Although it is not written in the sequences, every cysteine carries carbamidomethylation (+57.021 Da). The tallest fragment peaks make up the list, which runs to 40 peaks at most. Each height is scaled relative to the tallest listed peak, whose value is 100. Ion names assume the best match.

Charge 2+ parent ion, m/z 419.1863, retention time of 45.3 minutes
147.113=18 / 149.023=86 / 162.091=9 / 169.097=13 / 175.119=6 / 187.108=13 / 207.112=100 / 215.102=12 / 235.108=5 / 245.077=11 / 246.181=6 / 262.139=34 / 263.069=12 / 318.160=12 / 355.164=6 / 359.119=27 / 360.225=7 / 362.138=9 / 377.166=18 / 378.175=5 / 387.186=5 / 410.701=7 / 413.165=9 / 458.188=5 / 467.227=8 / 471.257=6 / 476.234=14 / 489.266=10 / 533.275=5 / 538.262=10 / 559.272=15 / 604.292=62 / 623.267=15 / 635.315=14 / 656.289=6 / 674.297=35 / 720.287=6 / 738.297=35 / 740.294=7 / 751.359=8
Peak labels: y1 +K at 147.113; y2 +D at 262.139; y3 +D at 377.166; y4 +V at 476.234; y5 +M(+15.99) at 623.267; y6 +D at 738.297; b2 +VD at 215.102; b3 +M(+15.99) at 362.138; y5-CH4SO at 559.272; y6-CH4SO at 674.297; y6-H2O at 720.287; a2 at 187.108; prec-CH4SO 2+ at 387.186
Shortlist:
#1 VDM(+15.99)VDDK (99%)
Modifications: oxidation on M3
Precursor mass error: -0.6 ppm
Matched intensity: 33%
From protein: Elongation factor Tu (tuf, Q6MJ00)
Protein's organism: Bdellovibrio bacteriovorus
Precursor neutral mass: 836.358 Da
Residues whose order the peaks leave open: none
Likely interfering peptide: SFDENVK, charge 2, m/z 419.70; its peaks: b2 at 235.108; y2 at 246.181; y3 at 360.225; y4 at 489.266; y5 at 604.292; y6 at 751.359

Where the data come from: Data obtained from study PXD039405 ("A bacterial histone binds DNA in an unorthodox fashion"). The protein sample was treated with trypsin for digestion. Fragment ions were generated by HCD.